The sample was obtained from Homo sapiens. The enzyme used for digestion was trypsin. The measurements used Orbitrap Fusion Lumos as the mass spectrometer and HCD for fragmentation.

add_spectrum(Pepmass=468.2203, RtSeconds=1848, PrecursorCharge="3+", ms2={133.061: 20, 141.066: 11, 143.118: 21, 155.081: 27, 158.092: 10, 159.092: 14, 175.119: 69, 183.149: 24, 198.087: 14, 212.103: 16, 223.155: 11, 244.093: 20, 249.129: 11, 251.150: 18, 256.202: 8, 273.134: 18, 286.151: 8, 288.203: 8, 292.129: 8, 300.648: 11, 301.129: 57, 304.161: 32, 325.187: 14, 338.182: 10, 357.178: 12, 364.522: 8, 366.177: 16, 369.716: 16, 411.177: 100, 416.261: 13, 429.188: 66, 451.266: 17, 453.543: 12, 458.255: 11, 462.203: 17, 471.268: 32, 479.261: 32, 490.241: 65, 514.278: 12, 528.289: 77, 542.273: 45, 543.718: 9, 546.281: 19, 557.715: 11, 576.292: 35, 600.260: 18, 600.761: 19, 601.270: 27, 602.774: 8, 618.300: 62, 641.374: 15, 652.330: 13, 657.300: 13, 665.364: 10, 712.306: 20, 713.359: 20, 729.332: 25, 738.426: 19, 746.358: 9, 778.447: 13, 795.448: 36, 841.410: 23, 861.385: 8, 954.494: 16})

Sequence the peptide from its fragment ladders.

Precursor m/z 468.2203 at 3+ works out to 1401.639 Da neutral mass.

y series, read from the C-terminus, beginning at water plus a proton (19.018):
y1 175.119: +156.101 = R
y2 304.161: +129.042 = E
y3 490.241: +186.080 = W
y4 618.300: +128.059 = Q
y5 746.358: +128.058 = Q
y6 861.385: +115.027 = a mass that would fit D
Final y -> MH+: 541.26 = an unassigned stretch

b series, N-terminal end first, starting from the mass of a proton (1.007):
b2 301.129: +300.122 = a gap that could be H + Y, or N + W
b3 429.188: +128.059 = Q
b4 542.273: +113.085 = L/I
b5 657.300: +115.027 = a mass that would fit D

These steps get as far as [300.122]QL[115.027]QQWER, leaving the gaps open. L is written for L/I.

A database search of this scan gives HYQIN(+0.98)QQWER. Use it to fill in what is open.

- HY: calculated 300.122, observed 300.122
- N(+0.98): calculated 115.027, observed 115.027
Calculated mass 1401.643 Da; observed 1401.639 Da.

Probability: 0.99
Identified fragments: 175.119 -> y1, 304.161 -> y2, 490.241 -> y3, 618.300 -> y4, 746.358 -> y5, 861.385 -> y6, 301.129 -> b2, 429.188 -> b3, 542.273 -> b4, 657.300 -> b5, 158.092 -> y1-NH3, 286.151 -> y2-H2O, 601.270 -> y4-NH3, 300.648 -> y4-H2O(2+), 729.332 -> y5-NH3, 411.177 -> b3-H2O, 273.134 -> a2, 514.278 -> a4, 244.093 -> int(N(+0.98)Q), 292.129 -> int(YQ), 357.178 -> int(QIN(+0.98)), 159.092 -> Imm-W